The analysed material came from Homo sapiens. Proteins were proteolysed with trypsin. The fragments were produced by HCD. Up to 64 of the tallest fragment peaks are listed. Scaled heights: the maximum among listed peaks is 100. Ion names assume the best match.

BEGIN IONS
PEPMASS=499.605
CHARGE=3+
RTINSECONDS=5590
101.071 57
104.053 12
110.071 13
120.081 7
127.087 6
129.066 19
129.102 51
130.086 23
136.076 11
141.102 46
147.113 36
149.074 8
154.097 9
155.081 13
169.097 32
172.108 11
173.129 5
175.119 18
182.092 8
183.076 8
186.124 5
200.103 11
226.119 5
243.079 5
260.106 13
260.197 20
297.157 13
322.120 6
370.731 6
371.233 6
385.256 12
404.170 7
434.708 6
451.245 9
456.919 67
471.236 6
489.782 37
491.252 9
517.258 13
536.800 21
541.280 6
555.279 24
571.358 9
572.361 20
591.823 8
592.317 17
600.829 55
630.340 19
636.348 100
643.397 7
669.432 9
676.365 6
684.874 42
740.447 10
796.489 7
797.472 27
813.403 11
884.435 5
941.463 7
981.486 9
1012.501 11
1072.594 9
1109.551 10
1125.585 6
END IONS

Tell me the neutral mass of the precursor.
1495.793 Da, calculated as (m/z − 1.00728) × 3.

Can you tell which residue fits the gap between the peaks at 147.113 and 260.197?
Gap of 113.084 observed, consistent with residue mass 113.084 for leucine or isoleucine (L/I).

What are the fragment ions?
{"147.113": "y1 +K", "260.197": "y2 +I", "669.432": "y6", "1072.594": "y9 +SC[Carbamidomethyl]R", "536.800": "y9++", "600.829": "y10++ +Q", "636.348": "y11++ +A", "684.874": "y12++ +P", "456.919": "y12+++", "129.066": "b2 +GA", "226.119": "b3 +P", "297.157": "b4 +A", "1109.551": "b11", "555.279": "b11++", "129.102": "y1-H2O", "130.086": "y1-NH3", "371.233": "y3-NH3", "591.823": "y10-H2O++", "592.317": "y10-NH3++", "676.365": "y12-NH3++", "101.071": "a2", "141.102": "int(AP-CO)", "169.097": "int(AP)", "172.108": "int(AQ-CO)", "200.103": "int(AQ)", "404.170": "int(SC[Carbamidomethyl]R)"}

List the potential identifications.
GAPAQSC[Carbamidomethyl]RPALQIK
Est. probability: 0.99